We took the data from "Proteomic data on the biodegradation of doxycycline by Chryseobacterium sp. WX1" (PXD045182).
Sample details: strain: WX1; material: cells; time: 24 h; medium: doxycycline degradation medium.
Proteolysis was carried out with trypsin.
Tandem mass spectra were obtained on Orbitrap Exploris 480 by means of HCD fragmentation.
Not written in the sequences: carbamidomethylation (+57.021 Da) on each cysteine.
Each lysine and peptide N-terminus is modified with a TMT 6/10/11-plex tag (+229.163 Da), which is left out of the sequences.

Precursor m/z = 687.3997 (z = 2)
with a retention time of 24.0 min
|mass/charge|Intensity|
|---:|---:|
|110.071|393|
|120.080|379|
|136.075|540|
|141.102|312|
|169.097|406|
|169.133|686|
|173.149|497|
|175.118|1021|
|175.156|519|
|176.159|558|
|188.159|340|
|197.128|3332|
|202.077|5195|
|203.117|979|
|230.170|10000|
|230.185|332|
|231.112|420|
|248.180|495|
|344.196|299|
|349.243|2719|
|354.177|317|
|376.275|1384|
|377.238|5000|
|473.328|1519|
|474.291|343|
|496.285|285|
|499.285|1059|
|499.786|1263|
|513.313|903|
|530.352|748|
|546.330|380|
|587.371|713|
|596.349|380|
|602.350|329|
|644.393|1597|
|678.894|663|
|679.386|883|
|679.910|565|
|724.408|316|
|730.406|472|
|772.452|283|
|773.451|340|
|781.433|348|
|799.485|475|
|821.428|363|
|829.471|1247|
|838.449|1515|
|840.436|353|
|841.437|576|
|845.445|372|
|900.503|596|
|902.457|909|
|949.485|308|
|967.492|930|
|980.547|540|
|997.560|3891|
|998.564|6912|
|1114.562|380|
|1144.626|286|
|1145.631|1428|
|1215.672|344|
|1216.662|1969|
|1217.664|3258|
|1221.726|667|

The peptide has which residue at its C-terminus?
That is lysine (K).

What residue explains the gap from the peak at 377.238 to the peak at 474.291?
The distance between the peaks is 97.053, which fits the residue mass of proline (P), 97.053.

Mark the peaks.
376.275 → y1
473.328 → y2
530.352 → y3
587.371 → y4
644.393 → y5
772.452 → y6
829.471 → y7
900.503 → y8
997.560 → y9
499.285 → y9++
377.238 → b1
474.291 → b2
602.350 → b4
730.406 → b5
349.243 → a1
678.894 → precursor-NH3++
354.177 → internal PAGQ
120.080 → imm. F
230.170 → cleaved tag
499.786 → y9++ isotope

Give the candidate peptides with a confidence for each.
FPAGQGGGPK
Confidence: secure
Other possibilities: none

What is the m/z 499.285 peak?
At m/z 499.285: y9++, corresponding to the last 9 residues (PAGQGGGPK), charge 2+.

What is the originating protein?
Phage tail lysozyme domain-containing protein (EU348_16140, A0A411DQG2, Chryseobacterium indologenes), residues 264 to 273.